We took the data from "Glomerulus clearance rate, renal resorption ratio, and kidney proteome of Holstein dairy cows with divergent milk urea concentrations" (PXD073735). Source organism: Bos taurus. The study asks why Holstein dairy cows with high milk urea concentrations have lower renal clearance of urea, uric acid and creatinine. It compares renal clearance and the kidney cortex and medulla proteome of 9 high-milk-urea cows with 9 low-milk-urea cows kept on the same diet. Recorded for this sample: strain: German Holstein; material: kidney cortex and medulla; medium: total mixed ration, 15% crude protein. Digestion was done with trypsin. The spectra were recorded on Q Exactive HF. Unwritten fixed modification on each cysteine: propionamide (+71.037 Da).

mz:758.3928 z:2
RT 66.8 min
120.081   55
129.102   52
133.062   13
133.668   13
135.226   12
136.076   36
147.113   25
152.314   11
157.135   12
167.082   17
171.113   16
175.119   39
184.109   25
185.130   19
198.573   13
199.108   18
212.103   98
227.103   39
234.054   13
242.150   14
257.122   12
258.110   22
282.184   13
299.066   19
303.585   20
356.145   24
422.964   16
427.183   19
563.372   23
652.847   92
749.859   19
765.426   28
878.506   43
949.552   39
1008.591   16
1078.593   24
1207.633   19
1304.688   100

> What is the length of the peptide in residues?
13 residues.

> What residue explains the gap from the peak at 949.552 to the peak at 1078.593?
The match is glutamate (E): gap 129.041, residue mass 129.043.

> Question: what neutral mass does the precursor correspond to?
1514.771 Da, found by subtracting 1.00728 from the m/z and multiplying the difference by 2.

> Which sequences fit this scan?
PNPEEALSDFLKR
Confidence: 0.99

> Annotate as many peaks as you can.
y11 at 1304.688; b2 at 212.103; y11 2+ at 652.847; imm. F at 120.081; y7 at 878.506; PE internal at 227.103; y8 at 949.552; y1 at 175.119; y6 at 765.426; a2 at 184.109; y9 at 1078.593; PEE internal at 356.145; y4 at 563.372; PEEA internal at 427.183; AL internal at 185.130; y10 at 1207.633; PE-CO internal at 199.108; AL-CO internal at 157.135

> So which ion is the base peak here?
The ion y11 gives the peak at m/z 1304.688; it corresponds to the last 11 residues (PEEALSDFLKR), charge 1+.

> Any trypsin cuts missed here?
Count: 1. Location: after K12.

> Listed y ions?
y1, y4, y6, y7, y8, y9, y10 and y11.

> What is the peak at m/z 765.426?
The peak at m/z 765.426 comes from y6, that is, the last 6 residues (SDFLKR), charge 1+.